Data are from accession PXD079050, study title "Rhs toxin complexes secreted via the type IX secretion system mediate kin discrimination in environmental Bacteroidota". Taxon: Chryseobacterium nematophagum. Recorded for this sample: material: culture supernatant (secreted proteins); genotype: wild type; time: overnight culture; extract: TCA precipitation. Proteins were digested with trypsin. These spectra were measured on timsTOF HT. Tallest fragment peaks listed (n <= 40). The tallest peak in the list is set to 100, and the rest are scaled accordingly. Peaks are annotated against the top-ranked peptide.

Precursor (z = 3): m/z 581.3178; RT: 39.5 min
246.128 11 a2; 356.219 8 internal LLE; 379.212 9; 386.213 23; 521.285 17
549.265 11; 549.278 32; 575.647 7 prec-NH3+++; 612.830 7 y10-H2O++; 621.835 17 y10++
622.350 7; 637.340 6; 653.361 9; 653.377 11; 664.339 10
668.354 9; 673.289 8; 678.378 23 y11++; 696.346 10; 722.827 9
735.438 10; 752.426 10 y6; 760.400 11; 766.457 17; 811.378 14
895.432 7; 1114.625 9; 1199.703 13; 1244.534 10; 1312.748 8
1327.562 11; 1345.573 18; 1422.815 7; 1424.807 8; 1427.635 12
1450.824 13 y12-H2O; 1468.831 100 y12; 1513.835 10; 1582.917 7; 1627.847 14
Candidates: {"C[+57.0215]ILLEVVYRTPKNH": 0.90}
Mods: carbamidomethylation on C1
Monoisotopic mass: 1740.9345 Da
Mass error: -1.7 ppm
Share of listed intensity explained: 36%
Cleavages seen: 4 of 13
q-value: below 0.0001
From protein: DUF4377 domain-containing protein (D1632_17330, A0A3M7L5R5)
Position in protein: 164-177
Organism: Chryseobacterium nematophagum
Order not shown by the fragments: C1-I2, E5-Y8, R9-H14